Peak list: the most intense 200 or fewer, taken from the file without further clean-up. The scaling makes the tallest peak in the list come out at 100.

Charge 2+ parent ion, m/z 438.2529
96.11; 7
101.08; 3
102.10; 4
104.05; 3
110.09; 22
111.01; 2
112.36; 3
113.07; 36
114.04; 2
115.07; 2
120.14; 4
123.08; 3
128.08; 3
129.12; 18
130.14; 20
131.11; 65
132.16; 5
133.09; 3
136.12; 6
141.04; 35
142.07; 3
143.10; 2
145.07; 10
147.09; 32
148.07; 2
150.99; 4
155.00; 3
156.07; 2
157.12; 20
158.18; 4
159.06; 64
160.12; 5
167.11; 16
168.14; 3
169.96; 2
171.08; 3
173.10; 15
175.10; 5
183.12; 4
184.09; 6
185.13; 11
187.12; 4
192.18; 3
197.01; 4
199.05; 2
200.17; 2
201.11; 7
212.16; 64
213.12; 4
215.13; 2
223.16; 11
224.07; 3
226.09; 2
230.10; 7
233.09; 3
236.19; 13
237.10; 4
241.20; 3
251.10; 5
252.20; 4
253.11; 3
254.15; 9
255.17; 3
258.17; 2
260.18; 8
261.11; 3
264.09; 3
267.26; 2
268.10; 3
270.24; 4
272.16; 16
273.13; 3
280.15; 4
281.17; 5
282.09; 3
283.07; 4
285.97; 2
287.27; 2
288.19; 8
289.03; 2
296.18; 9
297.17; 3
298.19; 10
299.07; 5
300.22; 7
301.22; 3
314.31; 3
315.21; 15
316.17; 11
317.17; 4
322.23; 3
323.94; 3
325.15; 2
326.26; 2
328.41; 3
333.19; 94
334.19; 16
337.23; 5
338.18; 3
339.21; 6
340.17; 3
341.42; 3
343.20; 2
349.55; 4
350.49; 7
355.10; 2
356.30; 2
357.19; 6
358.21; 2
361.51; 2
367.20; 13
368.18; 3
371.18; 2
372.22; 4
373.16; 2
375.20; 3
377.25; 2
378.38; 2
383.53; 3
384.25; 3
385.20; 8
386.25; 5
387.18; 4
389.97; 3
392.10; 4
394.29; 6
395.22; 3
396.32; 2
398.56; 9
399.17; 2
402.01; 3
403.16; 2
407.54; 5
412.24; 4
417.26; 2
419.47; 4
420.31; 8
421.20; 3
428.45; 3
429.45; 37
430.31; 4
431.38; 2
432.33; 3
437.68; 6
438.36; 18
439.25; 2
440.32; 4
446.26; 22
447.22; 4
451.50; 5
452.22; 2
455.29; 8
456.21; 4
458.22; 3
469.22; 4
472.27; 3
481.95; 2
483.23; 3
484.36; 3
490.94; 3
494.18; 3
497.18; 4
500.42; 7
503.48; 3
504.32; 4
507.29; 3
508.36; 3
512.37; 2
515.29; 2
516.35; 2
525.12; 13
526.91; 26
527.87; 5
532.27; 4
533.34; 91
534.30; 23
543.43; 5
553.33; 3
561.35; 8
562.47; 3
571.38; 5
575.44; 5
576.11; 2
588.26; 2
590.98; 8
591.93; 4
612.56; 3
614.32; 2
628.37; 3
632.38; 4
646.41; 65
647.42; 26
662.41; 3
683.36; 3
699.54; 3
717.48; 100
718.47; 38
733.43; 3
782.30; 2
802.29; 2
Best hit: GTALSIWK
Est. probability: 0.99
Modified residues: none; Monoisotopic mass: 874.4913 Da; Precursor error: -0.0 ppm; Matched intensity: 45%; Bonds covered: 6 of 7; Neutral mass: 874.491 Da; Residues whose order the peaks leave open: G1-T2
Peak labels: 717.48 y(6) | 333.19 y(2) | 533.34 y(4) | 131.11 a(2) | 646.41 y(5) | 212.16 b(3)-H2O | 718.47 y(6) isotope | 429.45 precursor-H2O++ | 141.04 b(2)-H2O | 147.09 y(1) | 647.42 y(5) isotope | 534.30 y(4) isotope | 446.26 y(3) | 130.14 y(1)-NH3 | 129.12 y(1)-H2O | 315.21 y(2)-H2O or a(4) | 230.10 b(3) | 412.24 b(5)-H2O | 447.22 y(3) isotope | 343.20 b(4)

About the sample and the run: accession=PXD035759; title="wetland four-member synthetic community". The sample: organism: Ruminiclostridium cellulolyticum + Desulfovibrio vulgaris + Methanospirillum hungatei + Methanosaeta concilii; strain: H10 + Hildenborough + JF-1 + GP6; material: cells (quad-culture cell pellet); medium: modified VM medium with 10 g/L cellulose. The protease used was trypsin. MS2 spectra: HCD, acquired on LTQ Orbitrap Elite. Fragment masses are of low resolution, good to about 0.5 m/z.